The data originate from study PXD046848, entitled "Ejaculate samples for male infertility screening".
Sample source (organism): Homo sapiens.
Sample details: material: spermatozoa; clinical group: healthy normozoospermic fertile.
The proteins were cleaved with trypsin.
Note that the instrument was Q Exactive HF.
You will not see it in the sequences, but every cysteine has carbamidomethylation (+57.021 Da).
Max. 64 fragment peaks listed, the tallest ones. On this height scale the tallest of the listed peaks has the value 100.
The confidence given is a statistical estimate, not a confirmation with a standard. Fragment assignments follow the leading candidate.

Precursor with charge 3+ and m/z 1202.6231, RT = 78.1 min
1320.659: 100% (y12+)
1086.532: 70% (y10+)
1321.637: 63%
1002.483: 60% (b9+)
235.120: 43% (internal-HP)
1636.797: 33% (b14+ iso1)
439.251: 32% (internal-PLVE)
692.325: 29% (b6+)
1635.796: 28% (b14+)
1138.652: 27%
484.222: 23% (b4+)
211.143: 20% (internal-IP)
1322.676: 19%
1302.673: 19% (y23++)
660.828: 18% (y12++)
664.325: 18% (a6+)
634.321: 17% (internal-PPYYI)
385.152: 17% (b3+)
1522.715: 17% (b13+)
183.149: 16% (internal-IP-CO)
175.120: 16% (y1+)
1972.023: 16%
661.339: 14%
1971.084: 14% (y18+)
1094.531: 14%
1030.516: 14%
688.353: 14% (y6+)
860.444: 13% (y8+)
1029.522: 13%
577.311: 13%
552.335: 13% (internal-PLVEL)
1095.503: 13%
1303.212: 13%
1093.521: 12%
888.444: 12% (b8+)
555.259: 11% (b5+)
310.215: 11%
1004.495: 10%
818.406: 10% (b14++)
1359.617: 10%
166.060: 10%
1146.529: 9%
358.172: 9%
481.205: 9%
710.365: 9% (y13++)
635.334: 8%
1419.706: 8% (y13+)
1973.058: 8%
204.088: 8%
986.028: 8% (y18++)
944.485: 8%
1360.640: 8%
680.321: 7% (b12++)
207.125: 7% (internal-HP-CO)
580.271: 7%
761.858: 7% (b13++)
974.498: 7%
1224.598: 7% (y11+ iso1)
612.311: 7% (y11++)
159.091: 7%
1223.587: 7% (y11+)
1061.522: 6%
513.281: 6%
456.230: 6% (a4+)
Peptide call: (pyro)-QCIVAHPVNPPYYIPLVELVPHPETAPTTVDR, 99%
Molecular formula: C166H253N41O47S
Theoretical neutral mass: 3604.8388 Da
Error: +2.4 ppm
Explained intensity: 66%
Protein: Lambda-crystallin homolog (CRYL1, Q9Y2S2)
Residues: 140-171
Order taken from the database: Q1-I3, P7-V8, P10-Y12, P15-L19, P23-E24, T25-A26, P27-D31